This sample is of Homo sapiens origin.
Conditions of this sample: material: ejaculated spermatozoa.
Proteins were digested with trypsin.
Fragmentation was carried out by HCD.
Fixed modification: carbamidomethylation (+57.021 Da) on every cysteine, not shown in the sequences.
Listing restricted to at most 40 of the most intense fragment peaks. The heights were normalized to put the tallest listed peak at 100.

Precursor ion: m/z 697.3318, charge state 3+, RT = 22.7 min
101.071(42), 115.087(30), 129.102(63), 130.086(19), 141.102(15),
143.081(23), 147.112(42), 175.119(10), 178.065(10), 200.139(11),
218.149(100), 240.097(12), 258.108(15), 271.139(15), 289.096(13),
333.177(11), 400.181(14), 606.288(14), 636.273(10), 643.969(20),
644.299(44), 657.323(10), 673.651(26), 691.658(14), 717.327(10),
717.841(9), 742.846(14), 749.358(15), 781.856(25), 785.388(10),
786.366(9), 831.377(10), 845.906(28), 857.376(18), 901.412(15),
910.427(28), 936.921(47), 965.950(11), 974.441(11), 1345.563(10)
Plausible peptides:
1. AAQEKEELQREGDCLDAK | 99%
Modifications: only the fixed ones | Chemical formula: C84H140N26O34S | Precursor mass error: -0.5 ppm | Share of listed intensity explained: 80% | From protein: Coiled-coil domain-containing protein 39 (CCDC39, Q9UFE4) | Taxon: Homo sapiens | Precursor neutral mass: 2088.974 Da | Order taken from the database: L8-D13, C14-L15
Peak assignments: Imm-Q = 101.07; a2 = 115.09; y1-H2O = 129.10; y1-NH3 = 130.09; b2 = 143.08; y1 = 147.11; y2-H2O = 200.14; y2 = 218.15; internal-QE-H2O = 240.10; internal-QE = 258.11; b3 = 271.14; y3 = 333.18; b4 = 400.18; y5 = 606.29; y11-NH3++ = 644.30; b6 = 657.32; y17+++ = 673.65; p-NH3+++ = 691.66; b13++ = 742.85; y13++ = 781.86; b7 = 786.37; y14++ = 845.91; y15-H2O++ = 901.41; y15++ = 910.43; b16++ = 936.92; y16-NH3++ = 965.95